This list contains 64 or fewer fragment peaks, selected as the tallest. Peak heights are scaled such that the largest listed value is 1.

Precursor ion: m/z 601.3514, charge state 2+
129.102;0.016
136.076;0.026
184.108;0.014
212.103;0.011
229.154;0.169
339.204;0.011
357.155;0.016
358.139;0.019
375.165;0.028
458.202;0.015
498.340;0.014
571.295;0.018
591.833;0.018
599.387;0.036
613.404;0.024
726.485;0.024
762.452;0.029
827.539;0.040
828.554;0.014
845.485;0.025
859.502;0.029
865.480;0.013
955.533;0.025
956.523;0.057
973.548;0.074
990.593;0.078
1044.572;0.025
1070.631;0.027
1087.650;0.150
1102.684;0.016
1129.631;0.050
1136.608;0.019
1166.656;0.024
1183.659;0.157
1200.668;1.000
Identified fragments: y2+ +PL 229.154, y5+ +KKQ 613.404, y6+ +I 726.485, y7+ +T 827.539, y8+ +Y 990.593, y9+ +P 1087.650, b2+ +NP 212.103, b3+ +Y 375.165, b7+ 845.485, b8+ +Q 973.548, y3-H2O+ 339.204, y9-NH3+ 1070.631, b3-H2O+ 357.155, b3-NH3+ 358.139, b4-H2O+ 458.202, b8-H2O+ 955.533, b8-NH3+ 956.523, a2+ 184.108, int IKKQ 498.340, imm. Y 136.076
Proposed peptide: NPYTIKKQPL
Confidence: secure, 99%
Mods: none
Monoisotopic mass: 1200.6867 Da
Explained intensity: 37%
Cleavages seen: 7 of 9
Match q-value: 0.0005
Source protein: NFU1 iron-sulfur cluster scaffold homolog, mitochondrial (NFU1, Q9UMS0)
Residues: 28-37
Protein's organism: Homo sapiens

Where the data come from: Sample origin: Homo sapiens. Protease: none. Source instrument: Q Exactive.